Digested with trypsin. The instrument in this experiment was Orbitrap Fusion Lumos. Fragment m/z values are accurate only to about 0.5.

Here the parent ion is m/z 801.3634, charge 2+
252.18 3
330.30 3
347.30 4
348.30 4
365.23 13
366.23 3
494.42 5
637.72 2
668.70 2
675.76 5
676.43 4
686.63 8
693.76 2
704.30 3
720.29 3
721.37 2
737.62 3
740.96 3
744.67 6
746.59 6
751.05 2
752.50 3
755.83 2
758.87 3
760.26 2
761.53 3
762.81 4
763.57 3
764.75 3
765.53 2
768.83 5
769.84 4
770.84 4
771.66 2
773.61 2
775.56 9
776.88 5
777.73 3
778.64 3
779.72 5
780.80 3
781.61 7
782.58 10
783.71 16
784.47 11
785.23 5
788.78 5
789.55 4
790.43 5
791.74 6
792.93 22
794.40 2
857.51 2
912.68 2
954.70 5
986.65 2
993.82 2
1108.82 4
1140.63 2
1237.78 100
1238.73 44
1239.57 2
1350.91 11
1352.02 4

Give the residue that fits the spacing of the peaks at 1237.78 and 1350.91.
For a gap of 113.13, the match is leucine or isoleucine (L/I), with residue mass 113.08.

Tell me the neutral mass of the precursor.
The neutral mass is 1600.712 Da, from (m/z − 1.00728) × 2.

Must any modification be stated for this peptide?
No, none to report.

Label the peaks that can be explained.
494.42 → y4
954.70 → y8
1140.63 → y10
1237.78 → y11
1350.91 → y12
744.67 → y13^2
252.18 → b2
365.23 → b3
993.82 → b9
1108.82 → b10
330.30 → y3-NH3
366.23 → b3+i
1238.73 → y11+i
1352.02 → y12+i

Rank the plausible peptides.
NHLPGESEEDFATR
Match probability: 99%
Also possible: none close